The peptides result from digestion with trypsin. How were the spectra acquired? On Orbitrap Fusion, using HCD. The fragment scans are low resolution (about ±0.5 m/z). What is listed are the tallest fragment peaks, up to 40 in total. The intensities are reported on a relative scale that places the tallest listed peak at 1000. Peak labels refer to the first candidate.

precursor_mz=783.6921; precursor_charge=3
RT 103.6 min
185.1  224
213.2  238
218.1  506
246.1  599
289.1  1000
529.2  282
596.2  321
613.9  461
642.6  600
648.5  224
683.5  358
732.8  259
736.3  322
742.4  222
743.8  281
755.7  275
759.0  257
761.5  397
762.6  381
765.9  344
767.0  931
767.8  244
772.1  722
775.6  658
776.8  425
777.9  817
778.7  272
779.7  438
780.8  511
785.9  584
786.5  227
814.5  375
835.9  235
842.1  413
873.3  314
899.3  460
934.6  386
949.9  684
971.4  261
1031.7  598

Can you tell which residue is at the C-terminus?
R, that is, arginine.

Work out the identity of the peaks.
* 246.1 = y2 +AR
* 683.5 = y6
* 814.5 = y7 +M
* 736.3 = y13++
* 842.1 = y15++ +IV
* 899.3 = y16++ +N
* 949.9 = y17++ +T
* 218.1 = b2 +C[Carbamidomethyl]G
* 289.1 = b3 +A
* 529.2 = y5-NH3
* 777.9 = p-H2O+++

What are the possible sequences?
{"C[Carbamidomethyl]GAYTNIVDAIEEVMHQGDAR": "99%"}